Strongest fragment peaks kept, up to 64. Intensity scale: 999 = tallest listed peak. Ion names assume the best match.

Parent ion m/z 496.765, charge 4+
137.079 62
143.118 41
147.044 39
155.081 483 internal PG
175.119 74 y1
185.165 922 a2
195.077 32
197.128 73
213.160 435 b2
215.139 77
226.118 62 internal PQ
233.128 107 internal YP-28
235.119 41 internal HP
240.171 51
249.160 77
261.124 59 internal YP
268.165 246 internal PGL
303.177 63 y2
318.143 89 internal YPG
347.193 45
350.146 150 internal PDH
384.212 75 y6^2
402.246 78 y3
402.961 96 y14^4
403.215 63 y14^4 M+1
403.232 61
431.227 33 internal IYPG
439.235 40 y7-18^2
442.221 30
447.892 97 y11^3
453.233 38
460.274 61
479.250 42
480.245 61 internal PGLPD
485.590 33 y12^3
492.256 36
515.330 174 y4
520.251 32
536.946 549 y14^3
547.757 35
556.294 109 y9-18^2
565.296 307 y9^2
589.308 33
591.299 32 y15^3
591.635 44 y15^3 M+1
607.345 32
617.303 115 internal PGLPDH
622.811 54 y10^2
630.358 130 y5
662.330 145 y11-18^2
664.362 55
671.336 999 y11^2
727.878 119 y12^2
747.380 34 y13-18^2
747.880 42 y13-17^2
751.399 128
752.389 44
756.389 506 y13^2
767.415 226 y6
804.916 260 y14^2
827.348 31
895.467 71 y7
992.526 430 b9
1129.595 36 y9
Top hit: VIYPGLPDHPQHDLVQR, 99%
Elemental formula: C90H138N26O25
Matched intensity: 87%
Backbone bonds with an ion: 15 of 16
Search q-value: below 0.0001
Taxon: Paracoccus denitrificans
Neutral mass: 1983.031 Da
Order taken from the database: V1-I2

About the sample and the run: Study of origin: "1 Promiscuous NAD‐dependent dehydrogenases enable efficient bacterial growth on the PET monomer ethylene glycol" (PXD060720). Organism(s): Paracoccus denitrificans SD1. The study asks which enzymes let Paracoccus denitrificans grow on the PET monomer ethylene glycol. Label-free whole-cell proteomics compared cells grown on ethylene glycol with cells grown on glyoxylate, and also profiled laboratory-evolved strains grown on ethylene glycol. Sample details: material: cells. The sample was digested using trypsin. Instrument: Orbitrap Exploris 480 (fragmentation by HCD).